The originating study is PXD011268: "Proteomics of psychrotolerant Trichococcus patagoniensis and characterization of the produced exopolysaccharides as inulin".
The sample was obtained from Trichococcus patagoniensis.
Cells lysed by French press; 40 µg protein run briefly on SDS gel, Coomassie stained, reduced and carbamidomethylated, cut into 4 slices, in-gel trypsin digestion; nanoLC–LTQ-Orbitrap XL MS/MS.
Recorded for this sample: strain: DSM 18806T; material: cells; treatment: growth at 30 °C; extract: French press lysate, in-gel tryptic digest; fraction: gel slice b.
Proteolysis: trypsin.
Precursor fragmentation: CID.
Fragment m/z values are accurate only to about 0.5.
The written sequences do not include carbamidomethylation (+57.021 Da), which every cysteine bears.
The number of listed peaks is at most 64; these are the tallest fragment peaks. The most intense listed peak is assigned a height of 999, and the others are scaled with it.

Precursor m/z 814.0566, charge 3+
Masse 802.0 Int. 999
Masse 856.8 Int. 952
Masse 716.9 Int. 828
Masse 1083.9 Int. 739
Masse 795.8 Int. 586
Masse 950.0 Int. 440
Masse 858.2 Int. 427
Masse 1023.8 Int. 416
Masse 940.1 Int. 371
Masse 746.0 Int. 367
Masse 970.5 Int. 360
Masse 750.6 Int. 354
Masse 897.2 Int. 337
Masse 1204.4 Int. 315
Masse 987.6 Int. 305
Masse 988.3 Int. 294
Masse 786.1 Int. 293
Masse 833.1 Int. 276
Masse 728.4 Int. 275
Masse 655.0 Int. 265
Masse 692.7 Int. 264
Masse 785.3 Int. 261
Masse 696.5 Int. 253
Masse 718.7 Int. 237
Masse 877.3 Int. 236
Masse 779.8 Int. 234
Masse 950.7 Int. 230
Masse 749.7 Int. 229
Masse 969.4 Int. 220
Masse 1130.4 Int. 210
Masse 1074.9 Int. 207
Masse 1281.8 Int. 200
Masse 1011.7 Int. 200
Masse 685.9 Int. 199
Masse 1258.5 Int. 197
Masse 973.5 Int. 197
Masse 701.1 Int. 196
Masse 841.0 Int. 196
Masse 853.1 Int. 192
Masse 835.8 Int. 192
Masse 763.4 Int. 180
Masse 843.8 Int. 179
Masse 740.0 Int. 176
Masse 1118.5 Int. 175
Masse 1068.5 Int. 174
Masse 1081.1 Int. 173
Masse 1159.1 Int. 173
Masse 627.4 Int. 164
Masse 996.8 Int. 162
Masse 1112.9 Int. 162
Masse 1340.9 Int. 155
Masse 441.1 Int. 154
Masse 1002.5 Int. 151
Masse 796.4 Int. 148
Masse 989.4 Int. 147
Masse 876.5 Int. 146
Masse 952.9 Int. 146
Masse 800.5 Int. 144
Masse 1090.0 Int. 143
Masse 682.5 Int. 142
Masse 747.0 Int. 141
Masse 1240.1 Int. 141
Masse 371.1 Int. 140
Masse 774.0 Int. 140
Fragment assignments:
858.2 y7
1130.4 y10 +NTG
750.6 y13(2+) +QEI
800.5 y14(2+) +V
856.8 y15(2+) +L
1083.9 y19(2+)
371.1 b4
940.1 b9
1068.5 b10 +Q
763.4 b14(2+)
1023.8 b19-H2O(2+)
Hits:
* DASPEEVLVQEINTGTYAFDNK [0.90]
Molecular formula: C106H162N26O40 | Error: +1.6 ppm | Explained intensity: 24% | Source protein: Bifunctional protein GlmU (glmU, A0A2T5IPB8) | Location: 158-179